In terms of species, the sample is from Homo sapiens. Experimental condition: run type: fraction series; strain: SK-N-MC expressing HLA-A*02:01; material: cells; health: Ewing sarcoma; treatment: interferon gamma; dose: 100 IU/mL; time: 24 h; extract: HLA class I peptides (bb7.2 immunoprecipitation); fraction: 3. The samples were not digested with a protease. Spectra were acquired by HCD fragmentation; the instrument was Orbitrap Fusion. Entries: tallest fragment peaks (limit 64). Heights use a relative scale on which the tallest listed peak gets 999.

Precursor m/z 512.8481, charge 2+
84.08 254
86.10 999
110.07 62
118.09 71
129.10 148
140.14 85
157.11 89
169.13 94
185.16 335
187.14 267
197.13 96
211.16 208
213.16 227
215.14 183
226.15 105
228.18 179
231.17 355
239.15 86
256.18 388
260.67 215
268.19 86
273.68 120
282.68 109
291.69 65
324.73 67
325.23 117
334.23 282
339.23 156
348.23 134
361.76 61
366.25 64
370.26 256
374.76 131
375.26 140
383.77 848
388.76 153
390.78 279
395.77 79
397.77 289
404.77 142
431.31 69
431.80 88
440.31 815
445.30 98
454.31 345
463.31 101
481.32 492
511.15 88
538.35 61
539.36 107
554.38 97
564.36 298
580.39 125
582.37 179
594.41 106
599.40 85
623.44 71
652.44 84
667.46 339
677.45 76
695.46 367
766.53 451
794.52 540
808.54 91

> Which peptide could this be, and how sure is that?
RVPKTLVLV
Posterior probability: 99%
Other possibilities: none

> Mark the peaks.
84.08 [immonium K-17] | 86.10 [immonium L/I] | 118.09 [y1] | 169.13 [int VP-28] | 187.14 [int TL-28] | 197.13 [int VP] | 213.16 [y2-18] | 215.14 [int TL] | 226.15 [int PK] | 228.18 [a2] | 231.17 [y2] | 239.15 [b2-17] | 256.18 [b2] | 282.68 [b5-18^2] | 291.69 [b5^2] | 339.23 [b6-18^2] | 348.23 [b6^2] | 388.76 [b7-18^2] | 397.77 [b7^2] | 445.30 [b8-18^2] | 454.31 [b8^2] | 463.31 [b4-18] | 481.32 [b4] | 539.36 [int PKTLV] | 554.38 [a5] | 564.36 [b5-18] | 582.37 [b5] | 652.44 [int PKTLVL] | 667.46 [a6] | 677.45 [b6-18] | 695.46 [b6] | 766.53 [a7] | 794.52 [b7]

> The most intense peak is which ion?
Assignment for m/z 86.10: immonium L/I, i.e. the immonium ion of leucine or isoleucine.

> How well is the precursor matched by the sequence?
Theory gives m/z 512.8475; the error is then +1.2 ppm.

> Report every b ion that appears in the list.
b2, b4, b5, b6, b7 and b8.